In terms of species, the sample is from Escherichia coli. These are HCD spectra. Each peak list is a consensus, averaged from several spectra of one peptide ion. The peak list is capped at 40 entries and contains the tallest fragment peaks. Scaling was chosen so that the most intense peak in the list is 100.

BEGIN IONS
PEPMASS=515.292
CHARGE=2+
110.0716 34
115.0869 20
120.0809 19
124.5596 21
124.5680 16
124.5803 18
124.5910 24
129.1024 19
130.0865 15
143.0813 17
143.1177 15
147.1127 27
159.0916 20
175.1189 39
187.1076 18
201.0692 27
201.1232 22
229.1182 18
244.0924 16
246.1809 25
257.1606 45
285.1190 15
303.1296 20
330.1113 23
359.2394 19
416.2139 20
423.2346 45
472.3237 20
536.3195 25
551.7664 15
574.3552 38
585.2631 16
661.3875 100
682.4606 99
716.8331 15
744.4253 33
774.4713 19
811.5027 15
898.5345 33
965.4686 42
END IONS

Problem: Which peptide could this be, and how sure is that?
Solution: MSEPLLIAR
Reliability: 0.99
Alternatives: nothing close

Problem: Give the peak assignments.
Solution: y(1) at 175.1189, y(3) at 359.2394, y(4) at 472.3237, y(6) at 682.4606, y(7) at 811.5027, y(8) at 898.5345, b(2)-H2O at 201.0692, b(3)-H2O at 330.1113